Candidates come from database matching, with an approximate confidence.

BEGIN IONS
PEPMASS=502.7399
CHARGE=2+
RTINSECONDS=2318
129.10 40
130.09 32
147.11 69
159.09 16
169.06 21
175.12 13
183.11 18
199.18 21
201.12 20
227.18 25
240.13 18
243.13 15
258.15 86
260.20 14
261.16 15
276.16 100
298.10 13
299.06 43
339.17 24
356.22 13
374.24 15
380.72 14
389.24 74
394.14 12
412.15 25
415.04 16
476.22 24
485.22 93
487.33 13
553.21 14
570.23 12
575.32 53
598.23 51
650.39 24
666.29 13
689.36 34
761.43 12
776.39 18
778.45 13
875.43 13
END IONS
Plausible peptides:
#1 EGQ(deam)NWLEK (confident)
Modified residues: deamidation on Q3; Cleavages seen: 6 of 7; Residues the ladder does not order: G2-Q3
Annotation:
129.10  y1-H2O
130.09  y1-NH3
147.11  y1
159.09  imm. W
169.06  b2-H2O
243.13  int LE
258.15  y2-H2O
276.16  y2
298.10  b3-H2O
389.24  y3
412.15  b4-H2O
575.32  y4
598.23  b5-H2O
689.36  y5
875.43  y7

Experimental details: Biological source: Homo sapiens. Proteolytic enzyme: trypsin. The peptide ions were fragmented by HCD.